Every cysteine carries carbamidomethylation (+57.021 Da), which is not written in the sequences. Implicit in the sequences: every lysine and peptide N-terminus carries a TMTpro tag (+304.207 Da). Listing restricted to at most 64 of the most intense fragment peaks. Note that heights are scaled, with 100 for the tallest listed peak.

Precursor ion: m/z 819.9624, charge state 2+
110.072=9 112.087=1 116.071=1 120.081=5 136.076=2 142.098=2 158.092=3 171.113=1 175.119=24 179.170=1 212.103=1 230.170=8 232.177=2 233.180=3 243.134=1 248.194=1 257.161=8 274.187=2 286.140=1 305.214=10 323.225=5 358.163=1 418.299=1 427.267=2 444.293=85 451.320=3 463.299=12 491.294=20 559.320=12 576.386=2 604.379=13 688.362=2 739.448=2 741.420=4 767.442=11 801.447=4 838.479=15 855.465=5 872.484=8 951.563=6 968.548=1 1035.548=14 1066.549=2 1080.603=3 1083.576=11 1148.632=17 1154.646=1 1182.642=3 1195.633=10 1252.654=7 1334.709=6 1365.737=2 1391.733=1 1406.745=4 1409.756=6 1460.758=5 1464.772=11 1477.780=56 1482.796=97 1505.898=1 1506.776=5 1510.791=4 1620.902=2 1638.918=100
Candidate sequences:
* WLYALEDGIVR (prob. 99%)
Mods: only the fixed ones | Formula: C71[13C]7H120N16[15N]2O20 | Intensity explained: 61% | Bond coverage: 10 of 10 | Source protein: Large ribosomal subunit protein bL27m (MRPL27, A0A9F2R2H5) | Protein's organism: Python bivittatus | Residues the ladder does not order: none
Peak identities:
110.072=9 [unknown] 112.087=1 [imm. R-NH3] 116.071=1 [unknown] 120.081=5 [unknown] 136.076=2 [imm. Y] 142.098=2 [unknown] 158.092=3 [y1-NH3] 171.113=1 [internal GI] 175.119=24 [y1] 179.170=1 [unknown] 212.103=1 [unknown] 230.170=8 [unknown] 232.177=2 [unknown] 233.180=3 [unknown] 243.134=1 [internal LE] 248.194=1 [unknown] 257.161=8 [y2-NH3] 274.187=2 [y2] 286.140=1 [internal DGI] 305.214=10 [tag ion] 323.225=5 [unknown] 358.163=1 [internal LED] 418.299=1 [unknown] 427.267=2 [y4-NH3] 444.293=85 [y4] 451.320=3 [unknown] 463.299=12 [a1] 491.294=20 [b1] 559.320=12 [y5] 576.386=2 [a2] 604.379=13 [b2] 688.362=2 [y6] 739.448=2 [a3] 741.420=4 [unknown] 767.442=11 [b3] 801.447=4 [y7] 838.479=15 [b4] 855.465=5 [y8-NH3] 872.484=8 [y8] 951.563=6 [b5] 968.548=1 [unknown] 1035.548=14 [y9] 1066.549=2 [unknown] 1080.603=3 [b6] 1083.576=11 [unknown] 1148.632=17 [y10] 1154.646=1 [unknown] 1182.642=3 [unknown] 1195.633=10 [b7] 1252.654=7 [b8] 1334.709=6 [unknown] 1365.737=2 [b9] 1391.733=1 [unknown] 1406.745=4 [unknown] 1409.756=6 [unknown] 1460.758=5 [unknown] 1464.772=11 [unknown] 1477.780=56 [unknown] 1482.796=97 [unknown] 1505.898=1 [unknown] 1506.776=5 [unknown] 1510.791=4 [unknown] 1620.902=2 [unknown] 1638.918=100 [prec]

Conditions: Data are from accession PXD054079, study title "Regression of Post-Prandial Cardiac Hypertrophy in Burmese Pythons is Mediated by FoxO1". The specimen is from Python bivittatus. Conditions of this sample: material: heart ventricle tissue; mixed: pooled feeding timepoints (TMT multiplex). The proteins were cleaved with trypsin. Data acquired on Q Exactive HF-X. Processing: isotope clusters collapsed and converted to charge 1; other peaks left as measured.